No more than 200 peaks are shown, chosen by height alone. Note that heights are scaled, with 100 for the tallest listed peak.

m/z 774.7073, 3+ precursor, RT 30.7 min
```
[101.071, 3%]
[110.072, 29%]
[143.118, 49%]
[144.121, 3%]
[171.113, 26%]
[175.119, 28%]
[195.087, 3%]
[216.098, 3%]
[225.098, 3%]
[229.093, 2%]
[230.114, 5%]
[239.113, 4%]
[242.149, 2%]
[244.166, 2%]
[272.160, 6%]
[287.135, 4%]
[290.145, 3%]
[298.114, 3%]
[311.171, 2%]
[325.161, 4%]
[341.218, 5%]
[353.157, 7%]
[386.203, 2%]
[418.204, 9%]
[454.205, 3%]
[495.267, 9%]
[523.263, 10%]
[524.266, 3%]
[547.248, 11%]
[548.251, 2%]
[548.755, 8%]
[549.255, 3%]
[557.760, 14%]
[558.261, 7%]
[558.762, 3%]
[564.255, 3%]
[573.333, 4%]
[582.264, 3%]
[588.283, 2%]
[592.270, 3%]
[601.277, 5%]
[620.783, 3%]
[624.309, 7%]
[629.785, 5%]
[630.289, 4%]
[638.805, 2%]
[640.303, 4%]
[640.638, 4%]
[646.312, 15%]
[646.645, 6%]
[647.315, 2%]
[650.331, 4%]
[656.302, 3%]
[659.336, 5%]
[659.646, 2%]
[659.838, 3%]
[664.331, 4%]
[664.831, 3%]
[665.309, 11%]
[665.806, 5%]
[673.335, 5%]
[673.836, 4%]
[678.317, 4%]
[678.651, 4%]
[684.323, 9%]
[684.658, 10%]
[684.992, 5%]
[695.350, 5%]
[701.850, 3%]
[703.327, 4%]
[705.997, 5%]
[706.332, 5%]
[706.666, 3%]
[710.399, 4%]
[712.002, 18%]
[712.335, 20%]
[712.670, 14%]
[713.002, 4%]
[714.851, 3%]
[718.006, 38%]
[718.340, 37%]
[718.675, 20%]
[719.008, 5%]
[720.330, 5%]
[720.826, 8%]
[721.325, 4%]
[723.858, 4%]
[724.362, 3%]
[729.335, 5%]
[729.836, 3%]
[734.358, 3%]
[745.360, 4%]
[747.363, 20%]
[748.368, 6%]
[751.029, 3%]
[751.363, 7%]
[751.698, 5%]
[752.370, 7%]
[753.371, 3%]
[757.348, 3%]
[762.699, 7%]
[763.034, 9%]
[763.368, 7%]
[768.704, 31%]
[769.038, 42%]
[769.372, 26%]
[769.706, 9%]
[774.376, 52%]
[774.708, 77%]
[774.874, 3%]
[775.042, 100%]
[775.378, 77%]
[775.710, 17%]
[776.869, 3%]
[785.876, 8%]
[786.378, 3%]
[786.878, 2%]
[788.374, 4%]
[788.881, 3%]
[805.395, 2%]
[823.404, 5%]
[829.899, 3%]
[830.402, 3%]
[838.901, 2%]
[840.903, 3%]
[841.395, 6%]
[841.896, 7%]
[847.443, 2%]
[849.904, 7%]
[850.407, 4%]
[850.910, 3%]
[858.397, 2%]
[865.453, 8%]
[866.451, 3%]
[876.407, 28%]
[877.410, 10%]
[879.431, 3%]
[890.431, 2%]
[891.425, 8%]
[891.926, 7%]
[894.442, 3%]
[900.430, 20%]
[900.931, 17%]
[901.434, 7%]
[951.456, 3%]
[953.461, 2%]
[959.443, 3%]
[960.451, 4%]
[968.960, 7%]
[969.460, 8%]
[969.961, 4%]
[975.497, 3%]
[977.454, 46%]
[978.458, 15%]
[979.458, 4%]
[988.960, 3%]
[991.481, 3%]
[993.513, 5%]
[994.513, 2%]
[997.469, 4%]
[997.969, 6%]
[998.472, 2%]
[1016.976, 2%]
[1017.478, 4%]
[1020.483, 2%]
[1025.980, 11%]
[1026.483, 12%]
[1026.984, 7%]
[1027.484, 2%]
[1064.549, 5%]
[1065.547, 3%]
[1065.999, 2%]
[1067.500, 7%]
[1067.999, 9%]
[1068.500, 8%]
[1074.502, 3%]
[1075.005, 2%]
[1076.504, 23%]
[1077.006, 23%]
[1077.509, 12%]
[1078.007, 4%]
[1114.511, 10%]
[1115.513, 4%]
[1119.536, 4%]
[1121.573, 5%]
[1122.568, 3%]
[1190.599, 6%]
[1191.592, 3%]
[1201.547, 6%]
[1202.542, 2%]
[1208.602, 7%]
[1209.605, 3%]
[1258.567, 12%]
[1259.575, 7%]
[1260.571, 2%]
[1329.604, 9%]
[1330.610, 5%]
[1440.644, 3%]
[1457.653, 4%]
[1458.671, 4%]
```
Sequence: AVTGGHTQIQAGSHTETVEQDR
ID confidence: confident
Mods: none | Calculated monoisotopic mass: 2321.0996 Da | Share of listed intensity explained: 83% | Cleavages seen: 21 of 21 | Protein: Cornulin (CRNN, Q9UBG3) | Residues: 341-362 | Protein's organism: Homo sapiens | Precursor neutral mass: 2321.100 Da | Stretches of unproven order: none
Assignments:
775.04  p+++ isotope
775.38  p+++ 2nd isotope
774.71  p+++
143.12  a2
977.45  y8
769.04  p-H2O+++ isotope
718.01  y20+++
718.34  y20+++ isotope
768.70  p-H2O+++
110.07  imm(H)
175.12  y1
876.41  y7
171.11  b2
769.37  p-H2O+++ 2nd isotope
1076.50  y20++
1077.01  y20++ isotope
747.36  y6
718.68  y20+++ 2nd isotope
900.43  y16++
775.71  p+++ 3rd isotope
900.93  y16++ isotope
978.46  y8 isotope
646.31  y5
557.76  y9++
1258.57  y11
1077.51  y20++ 2nd isotope
1026.48  y19++ isotope
1025.98  y19++
547.25  y4
665.31  y12++
523.26  b6
684.66  y19+++ isotope
1114.51  y9
877.41  y7 isotope
769.71  p-H2O+++ 3rd isotope
684.32  y19+++
418.20  y3
495.27  a6
1068.00  y20-H2O++ isotope
1329.60  y12
548.76  y9-H2O++
865.45  b9
969.46  y17++ isotope
785.88  y14++
1068.50  y20-H2O++ 2nd isotope
720.83  y13-NH3++
891.43  y16-H2O++
751.36  y21+++ isotope
353.16  internal-TGGH
968.96  y17++
849.90  y15++
1208.60  b13
624.31  b7
1026.98  y19++ 2nd isotope
901.43  y16++ 2nd isotope
841.90  y15-NH3++ isotope
1259.58  y11 isotope
1067.50  y20-H2O++
891.93  y16-H2O++ isotope
558.26  y9++ isotope
748.37  y6 isotope
841.40  y15-NH3++
1201.55  y10
997.97  y18++ isotope
272.16  b3
1190.60  b13-H2O
993.51  b10
729.34  y13++
629.79  y11++
1330.61  y12 isotope
673.34  b14++
684.99  y19+++ 2nd isotope
1064.55  b11
601.28  y10++
665.81  y12++ isotope
230.11  internal-TQ
720.33  y13-H2O++
751.70  y21+++ 2nd isotope
719.01  y20+++ 3rd isotope
1121.57  b12
723.86  b15++
850.41  y15++ isotope
979.46  y8 2nd isotope
997.47  y18++
630.29  y11++ isotope
960.45  y17-NH3++
721.33  y13-NH3++ isotope
664.33  b14-H2O++
1457.65  y13
1078.01  y20++ 3rd isotope
969.96  y17++ 2nd isotope
673.84  b14++ isotope
239.11  internal-HT
788.37  b16++
1115.51  y9 isotope
776.87  y14-H2O++
592.27  y10-H2O++
786.38  y14++ isotope
101.07  imm(Q)
866.45  b9 isotope
1074.50  b21++
549.26  y9-H2O++ isotope
829.90  b17-H2O++
751.03  y21+++
620.78  y11-H2O++
959.44  y8-H2O
1209.61  b13 isotope
664.83  b14-H2O++ isotope
879.43  b18-H2O++
1191.59  b13-H2O isotope
729.84  y13++ isotope
724.36  b15++ isotope
1440.64  y13-NH3
788.88  b16++ isotope
840.90  y15-H2O++
195.09  internal-GH
714.85  b15-H2O++
734.36  b8-H2O
558.76  y9++ 2nd isotope
290.15  y2
656.30  y12-H2O++
524.27  b6 isotope
144.12  a2 isotope
225.10  internal-SH
975.50  b10-H2O
216.10  internal-TGG
988.96  y18-NH3++
1122.57  b12 isotope
830.40  b17-H2O++ isotope
1065.55  b11 isotope
850.91  y15++ 2nd isotope
994.51  b10 isotope
386.20  b5
858.40  y7-H2O
786.88  y14++ 2nd isotope
548.25  y4 isotope
998.47  y18++ 2nd isotope
1075.01  b21++ isotope
1202.54  y10 isotope
244.17  a3
242.15  internal-QI
847.44  b9-H2O
647.32  y5 isotope
1260.57  y11 2nd isotope
311.17  b4-H2O
838.90  b17++
1027.48  y19++ 3rd isotope

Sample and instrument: The biological material was derived from Homo sapiens. Sample details: material: saliva; clinical group: healthy; fraction: 5. The fragmentation method was HCD.